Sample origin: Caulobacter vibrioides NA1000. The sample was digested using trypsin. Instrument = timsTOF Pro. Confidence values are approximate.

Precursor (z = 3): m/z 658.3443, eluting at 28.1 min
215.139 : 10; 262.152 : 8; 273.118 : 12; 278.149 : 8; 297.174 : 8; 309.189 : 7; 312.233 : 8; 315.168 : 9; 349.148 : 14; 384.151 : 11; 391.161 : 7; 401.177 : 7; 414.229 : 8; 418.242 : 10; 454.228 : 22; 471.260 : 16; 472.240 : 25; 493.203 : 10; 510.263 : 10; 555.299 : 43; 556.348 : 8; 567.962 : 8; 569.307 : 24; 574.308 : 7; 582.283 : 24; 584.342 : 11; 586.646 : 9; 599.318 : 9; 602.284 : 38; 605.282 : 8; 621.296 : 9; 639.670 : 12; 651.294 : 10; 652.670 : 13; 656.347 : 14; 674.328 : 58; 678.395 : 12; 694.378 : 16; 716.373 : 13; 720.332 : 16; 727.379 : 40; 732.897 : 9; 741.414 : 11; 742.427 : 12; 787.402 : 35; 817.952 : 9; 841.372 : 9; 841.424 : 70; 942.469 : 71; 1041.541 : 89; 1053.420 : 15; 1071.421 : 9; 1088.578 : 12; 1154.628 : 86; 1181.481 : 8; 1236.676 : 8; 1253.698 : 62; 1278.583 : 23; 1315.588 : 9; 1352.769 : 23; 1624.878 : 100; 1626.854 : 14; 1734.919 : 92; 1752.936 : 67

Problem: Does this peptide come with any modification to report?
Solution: Negative.

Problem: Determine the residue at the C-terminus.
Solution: Residue: arginine (R).

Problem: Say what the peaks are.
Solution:
- 262.152: y2
- 273.118: int. QGS
- 278.149: y5++
- 315.168: int. SQV
- 349.148: b3
- 401.177: int. QGSQ
- 418.242: y4
- 493.203: b5
- 555.299: y5
- 569.307: y11-NH3++
- 652.670: prec-NH3+++
- 656.347: y6
- 720.332: b7
- 727.379: y7
- 841.424: y8
- 942.469: y9
- 1041.541: y10
- 1154.628: y11
- 1236.676: y12-NH3
- 1253.698: y12
- 1352.769: y13
- 1624.878: y16
- 1734.919: y17-H2O
- 1752.936: y17

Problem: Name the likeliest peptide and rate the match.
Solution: GYQGSQVVIVTNATHGVSR (99%)